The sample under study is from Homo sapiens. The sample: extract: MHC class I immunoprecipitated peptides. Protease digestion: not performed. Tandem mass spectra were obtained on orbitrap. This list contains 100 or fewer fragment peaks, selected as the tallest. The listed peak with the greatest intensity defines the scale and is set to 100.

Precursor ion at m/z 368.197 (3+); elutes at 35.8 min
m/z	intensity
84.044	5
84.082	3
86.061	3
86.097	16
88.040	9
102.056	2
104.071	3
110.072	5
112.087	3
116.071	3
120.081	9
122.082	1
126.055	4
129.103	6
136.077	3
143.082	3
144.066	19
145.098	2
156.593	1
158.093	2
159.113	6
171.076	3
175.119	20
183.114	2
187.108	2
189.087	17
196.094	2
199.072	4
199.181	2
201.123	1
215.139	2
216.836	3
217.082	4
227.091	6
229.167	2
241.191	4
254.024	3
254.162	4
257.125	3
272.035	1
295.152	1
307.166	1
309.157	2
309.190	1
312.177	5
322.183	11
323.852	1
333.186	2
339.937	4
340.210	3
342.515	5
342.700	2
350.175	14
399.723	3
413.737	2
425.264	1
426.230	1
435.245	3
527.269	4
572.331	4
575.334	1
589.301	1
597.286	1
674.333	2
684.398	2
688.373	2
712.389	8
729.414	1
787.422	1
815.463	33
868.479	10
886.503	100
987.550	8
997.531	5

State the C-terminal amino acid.
Residue: arginine (R).

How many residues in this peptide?
Its length is 9 residues.

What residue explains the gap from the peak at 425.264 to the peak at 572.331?
Measured gap 147.067 versus residue mass 147.068: a match to phenylalanine (F).

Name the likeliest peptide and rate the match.
DTASRFLHR
Est. probability: 99%

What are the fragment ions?
y1 +R (175.119) | y2 +H (312.177) | y2 2+ (156.593) | y3 +L (425.264) | y4 +F (572.331) | y6 +SR (815.463) | y7 +A (886.503) | y8 +T (987.550) | b2 +DT (217.082) | y1-NH3 (158.093) | y2-NH3 (295.152) | y6-NH3 2+ (399.723) | y7-NH3 2+ (435.245) | b2-H2O (199.072) | b5-H2O 2+ (257.125) | a1 (88.040) | a2 (189.087) | Imm-L/I (86.097) | Imm-H (110.072) | Imm-R-NH3 (112.087) | Imm-F (120.081)

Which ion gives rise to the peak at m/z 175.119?
m/z 175.119 is identified as y1, representing the last residue (R), charge 1+.